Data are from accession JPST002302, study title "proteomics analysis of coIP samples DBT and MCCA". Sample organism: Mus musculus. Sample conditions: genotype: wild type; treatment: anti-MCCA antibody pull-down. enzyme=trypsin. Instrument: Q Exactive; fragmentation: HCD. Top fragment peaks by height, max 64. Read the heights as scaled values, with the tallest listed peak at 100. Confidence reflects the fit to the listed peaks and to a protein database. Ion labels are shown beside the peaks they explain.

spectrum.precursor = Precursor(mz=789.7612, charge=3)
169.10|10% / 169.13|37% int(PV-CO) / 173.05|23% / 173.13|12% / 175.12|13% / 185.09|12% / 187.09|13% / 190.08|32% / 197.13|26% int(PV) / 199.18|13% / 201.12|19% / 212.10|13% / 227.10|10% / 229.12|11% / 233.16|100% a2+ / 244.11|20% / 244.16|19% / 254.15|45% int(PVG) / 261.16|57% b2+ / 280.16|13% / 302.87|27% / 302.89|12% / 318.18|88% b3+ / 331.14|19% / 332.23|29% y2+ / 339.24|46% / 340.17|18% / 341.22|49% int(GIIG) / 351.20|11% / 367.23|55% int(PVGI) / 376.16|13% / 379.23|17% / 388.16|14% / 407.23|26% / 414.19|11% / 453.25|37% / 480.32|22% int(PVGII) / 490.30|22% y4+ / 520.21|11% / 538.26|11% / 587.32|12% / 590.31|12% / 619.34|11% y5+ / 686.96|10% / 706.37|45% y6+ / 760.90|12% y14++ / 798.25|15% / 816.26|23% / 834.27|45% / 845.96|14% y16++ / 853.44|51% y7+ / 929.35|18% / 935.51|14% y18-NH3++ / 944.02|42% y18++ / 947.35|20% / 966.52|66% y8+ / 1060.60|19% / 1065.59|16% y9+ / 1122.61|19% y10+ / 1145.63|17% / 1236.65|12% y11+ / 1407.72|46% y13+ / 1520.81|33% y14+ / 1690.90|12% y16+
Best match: IFGYPVGIIGNNGVLFSESAK[Carbamidomethyl]K (65%) / IFGYPVGIIGNNGVLFSESAKK[Carbamidomethyl] (10%) / other (25%)
These differ only in where the modification sits.